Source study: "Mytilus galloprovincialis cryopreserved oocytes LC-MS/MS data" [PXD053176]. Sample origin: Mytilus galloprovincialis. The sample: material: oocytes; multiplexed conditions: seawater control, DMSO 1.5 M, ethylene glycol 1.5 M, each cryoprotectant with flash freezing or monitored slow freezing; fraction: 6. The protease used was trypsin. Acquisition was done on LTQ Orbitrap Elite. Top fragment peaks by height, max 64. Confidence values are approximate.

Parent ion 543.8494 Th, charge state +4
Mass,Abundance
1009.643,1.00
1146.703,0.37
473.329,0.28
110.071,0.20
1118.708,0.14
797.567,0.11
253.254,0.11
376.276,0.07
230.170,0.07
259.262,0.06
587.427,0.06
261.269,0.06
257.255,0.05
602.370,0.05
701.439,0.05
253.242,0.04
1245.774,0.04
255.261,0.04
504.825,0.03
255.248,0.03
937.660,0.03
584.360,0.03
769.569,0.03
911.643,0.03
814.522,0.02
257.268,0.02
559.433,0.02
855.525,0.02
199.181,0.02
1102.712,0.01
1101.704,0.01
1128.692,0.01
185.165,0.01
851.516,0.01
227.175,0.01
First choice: (+229.16)-K(+229.16)PLPDHVIIVEPK(+229.16) (very high, 99%)
Molecular formula: C94[13C]12H177N20[15N]3O24 | Calculated mass: 2171.3650 Da | Matched intensity: 82% | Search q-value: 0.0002 | Taxon: Mytilus galloprovincialis | Order taken from the database: P2-L3, P4-D5
Ions assigned: b5+ at 1009.64 | b6+ at 1146.70 | y2+ at 473.33 | Imm-H at 110.07 | a6+ at 1118.71 | b3+ at 797.57 | y1+ at 376.28 | whole tag at 230.17 | b1+ at 587.43 | y3+ at 602.37 | y4+ at 701.44 | b7+ at 1245.77 | y3-H2O+ at 584.36 | a3+ at 769.57 | y5+ at 814.52 | a1+ at 559.43 | internal II-CO at 199.18 | b6-H2O+ at 1128.69 | internal II at 227.18